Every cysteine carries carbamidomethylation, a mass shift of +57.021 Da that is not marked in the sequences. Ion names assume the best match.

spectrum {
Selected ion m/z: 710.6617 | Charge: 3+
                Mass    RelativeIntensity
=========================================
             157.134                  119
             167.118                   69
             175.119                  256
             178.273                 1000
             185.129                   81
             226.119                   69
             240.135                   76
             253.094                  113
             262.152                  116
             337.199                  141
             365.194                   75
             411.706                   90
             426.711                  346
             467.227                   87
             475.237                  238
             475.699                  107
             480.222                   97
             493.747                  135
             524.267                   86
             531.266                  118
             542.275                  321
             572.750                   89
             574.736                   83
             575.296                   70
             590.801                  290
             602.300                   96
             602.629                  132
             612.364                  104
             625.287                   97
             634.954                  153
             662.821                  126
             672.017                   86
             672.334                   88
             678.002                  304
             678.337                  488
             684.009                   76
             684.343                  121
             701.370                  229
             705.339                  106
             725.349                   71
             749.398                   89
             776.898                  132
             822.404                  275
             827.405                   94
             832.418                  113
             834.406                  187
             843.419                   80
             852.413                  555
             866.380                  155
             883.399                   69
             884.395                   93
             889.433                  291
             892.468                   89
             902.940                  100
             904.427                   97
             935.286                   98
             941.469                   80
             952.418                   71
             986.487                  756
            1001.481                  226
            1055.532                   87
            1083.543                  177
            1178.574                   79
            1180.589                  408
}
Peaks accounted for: {"175.119": "y1 +R", "531.266": "y4 +NQN", "701.370": "y6 +GL", "832.418": "y7 +M", "889.433": "y8 +G", "986.487": "y9 +P", "493.747": "y9²⁺", "1083.543": "y10 +P", "542.275": "y10²⁺", "1180.589": "y11 +P", "590.801": "y11²⁺", "883.399": "y15²⁺", "634.954": "y16³⁺ +H", "365.194": "b4", "480.222": "b5 +D", "475.699": "b8²⁺ +FRS(+79.97)", "572.750": "b10²⁺ +PP", "684.343": "y6-NH3", "776.898": "y14-H3PO4²⁺", "834.406": "y15-H3PO4²⁺", "902.940": "y16-H3PO4²⁺", "852.413": "b8-H3PO4", "426.711": "b8-H3PO4²⁺", "475.237": "b9-H3PO4²⁺", "337.199": "a4", "678.002": "p-H3PO4³⁺", "253.094": "int. HD", "678.337": "p-H3PO4³⁺ 13C"}
Putative IDs: {"GGLHDFRS(+79.97)PPPGMGLNQNR": "high, 99%"}
PTMs: phosphorylation on S8; Elemental formula: C87H137N30O29PS; Intensity explained: 59%; Bond coverage: 11 of 18; Measured neutral mass: 2128.963 Da; Residues the ladder does not order: G1-L3, F6-S8, G14-L15, N16-N18

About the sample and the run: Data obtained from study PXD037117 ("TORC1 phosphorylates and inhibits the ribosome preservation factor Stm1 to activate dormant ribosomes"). Species listed for the study: Saccharomyces cerevisiae and Homo sapiens. The peptides were measured on Orbitrap Fusion Lumos.